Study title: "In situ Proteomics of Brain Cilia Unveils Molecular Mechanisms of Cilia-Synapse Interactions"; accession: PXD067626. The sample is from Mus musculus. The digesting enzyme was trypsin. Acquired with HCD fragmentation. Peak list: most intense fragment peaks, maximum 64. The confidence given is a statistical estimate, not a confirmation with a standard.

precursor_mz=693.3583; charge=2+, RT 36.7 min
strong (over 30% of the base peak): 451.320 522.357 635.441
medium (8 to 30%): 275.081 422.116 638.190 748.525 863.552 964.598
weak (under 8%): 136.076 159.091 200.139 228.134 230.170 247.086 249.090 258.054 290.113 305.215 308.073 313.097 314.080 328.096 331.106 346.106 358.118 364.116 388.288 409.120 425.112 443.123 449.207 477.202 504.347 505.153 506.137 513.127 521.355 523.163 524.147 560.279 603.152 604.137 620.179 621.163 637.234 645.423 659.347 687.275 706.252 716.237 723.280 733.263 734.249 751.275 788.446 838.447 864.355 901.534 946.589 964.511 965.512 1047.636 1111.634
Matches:
- NC(cam)M(ox)TDLLAK(tmtpro), 0.99
PTMs: carbamidomethylation on C2, oxidation on M3 and a TMTpro tag on K9 | Elemental formula: C51[13C]7H101N13[15N]2O19S2 | Theoretical neutral mass: 1384.7015 Da | Precursor mass error: +0.4 ppm | Intensity explained: 84% | Backbone bonds with an ion: 7 of 8 | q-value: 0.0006 | Protein's organism: Mus musculus | Residues whose order the peaks leave open: N1-C2
Annotated peaks:
- y2, 522.357
- y3, 635.441
- y1, 451.320
- y4, 748.525
- b2, 275.081
- y6, 964.598
- y5, 863.552
- b5, 638.190
- b3, 422.116
- b6, 751.275
- y7-CH4SO, 1047.636
- y7, 1111.634
- internal C(cam)M(ox)TD, 524.147
- internal M(ox)T, 249.090
- internal C(cam)M(ox), 308.073
- internal M(ox)TD, 364.116
- b3-CH4SO, 358.118
- b6-NH3, 734.249
- b6-H2O, 733.263
- intact tag, 305.215
- b4, 523.163
- b5-H2O, 620.179
- a6, 723.280
- b5-NH3, 621.163
- b2-NH3, 258.054
- internal M(ox)TD-H2O, 346.106
- y6-H2O, 946.589
- b4-NH3, 506.137
- internal M(ox)TDL, 477.202
- a2, 247.086
- internal C(cam)M(ox)T, 409.120
- b7, 864.355
- b4-H2O, 505.153
- b6-CH4SO, 687.275
- y2-H2O, 504.347